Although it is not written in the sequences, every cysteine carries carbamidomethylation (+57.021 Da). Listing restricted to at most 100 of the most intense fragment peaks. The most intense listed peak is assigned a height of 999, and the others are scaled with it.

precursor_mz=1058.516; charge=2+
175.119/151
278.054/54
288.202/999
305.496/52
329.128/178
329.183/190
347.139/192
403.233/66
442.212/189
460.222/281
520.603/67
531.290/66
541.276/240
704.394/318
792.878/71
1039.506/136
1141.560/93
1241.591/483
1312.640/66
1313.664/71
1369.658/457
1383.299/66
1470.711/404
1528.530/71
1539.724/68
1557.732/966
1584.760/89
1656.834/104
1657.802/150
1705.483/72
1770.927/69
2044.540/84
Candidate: MGGTLVSTGATTGYDSTIDLR 99%
Modified residues: none
Molecular formula: C88H146N24O34S
Monoisotopic mass: 2115.0154 Da
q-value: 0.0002
Protein match: Putative NAD-dependent alcohol dehydrogenase (NVIE_018980, A0A060HSL0)
Organism: Nitrososphaera viennensis
Precursor neutral mass: 2115.017 Da
Order not shown by the fragments: M1-T4, G13-D15, S16-I18
Assigned peaks:
y1 175.119
y2 288.202
y3 403.233
y6 704.394
y9 1039.506
y11 1241.591
y12 1312.640
y13 1369.658
y14 1470.711
y15 1557.732
b4 347.139
b5 460.222
y15-H2O 1539.724
b4-H2O 329.128
b5-H2O 442.212
b6-H2O 541.276
int GGTL 329.183

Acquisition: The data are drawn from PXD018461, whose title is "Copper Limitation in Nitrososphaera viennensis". The sample was obtained from Nitrososphaera viennensis EN76. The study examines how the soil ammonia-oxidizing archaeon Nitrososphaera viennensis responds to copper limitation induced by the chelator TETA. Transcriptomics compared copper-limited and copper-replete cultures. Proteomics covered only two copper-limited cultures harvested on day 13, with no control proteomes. Sample conditions: strain: EN76; material: cells; treatment: copper limitation (TETA chelator); time: 13 days; extract: TRIzol protein extract. Proteins were subjected to digestion with trypsin. Source instrument: Q Exactive Plus. These are deconvoluted peaks, so an ion of higher charge, the precursor included, can appear at its 1+ m/z.